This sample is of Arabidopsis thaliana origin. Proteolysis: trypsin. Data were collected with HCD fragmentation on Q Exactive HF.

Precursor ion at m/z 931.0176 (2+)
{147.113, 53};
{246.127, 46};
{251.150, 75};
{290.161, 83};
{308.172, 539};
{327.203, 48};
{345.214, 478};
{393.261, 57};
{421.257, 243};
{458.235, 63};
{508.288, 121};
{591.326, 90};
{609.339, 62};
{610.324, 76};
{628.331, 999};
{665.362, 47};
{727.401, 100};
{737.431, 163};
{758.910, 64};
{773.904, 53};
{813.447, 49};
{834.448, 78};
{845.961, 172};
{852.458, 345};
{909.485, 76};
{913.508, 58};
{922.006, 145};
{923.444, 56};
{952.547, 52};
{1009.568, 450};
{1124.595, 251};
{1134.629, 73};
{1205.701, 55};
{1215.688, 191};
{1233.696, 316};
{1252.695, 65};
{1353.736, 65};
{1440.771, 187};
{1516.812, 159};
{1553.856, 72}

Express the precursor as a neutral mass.
1860.021 Da, the result of (m/z minus 1.00728) times 2.

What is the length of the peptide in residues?
18 amino acid residues.

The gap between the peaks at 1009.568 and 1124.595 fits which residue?
The distance between the peaks is 115.027, which fits the residue mass of asparagine (N) with deamidation, 115.027.

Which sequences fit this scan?
AVHLSTKN(+0.98)GPKVPGEPTK, 99%

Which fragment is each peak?
147.11 -> y1, 345.21 -> y3, 628.33 -> y6, 727.40 -> y7, 952.55 -> y9, 1009.57 -> y10, 1124.60 -> y11, 1252.70 -> y12, 1353.74 -> y13, 1440.77 -> y14, 1553.86 -> y15, 845.96 -> y16++, 308.17 -> b3, 421.26 -> b4, 508.29 -> b5, 609.34 -> b6, 737.43 -> b7, 852.46 -> b8, 909.49 -> b9, 1134.63 -> b11, 1233.70 -> b12, 1516.81 -> b15, 758.91 -> b15++, 327.20 -> y3-H2O, 610.32 -> y6-H2O, 290.16 -> b3-H2O, 591.33 -> b6-H2O, 834.45 -> b8-H2O, 1215.69 -> b12-H2O, 393.26 -> a4, 1205.70 -> a12, 922.01 -> prec-H2O++, 251.15 -> internal HL

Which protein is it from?
Oil body-associated protein 1A (OBAP1A, Q9ZVY7), residues 4 to 21.

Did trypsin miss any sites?
2 left uncut: after K7 and K11.

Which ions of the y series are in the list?
y1, y3, y6, y7, y9, y10, y11, y12, y13, y14, y15 and y16.

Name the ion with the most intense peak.
The ion observed at m/z 628.331 is y6. It represents the last 6 residues (PGEPTK), charge 1+.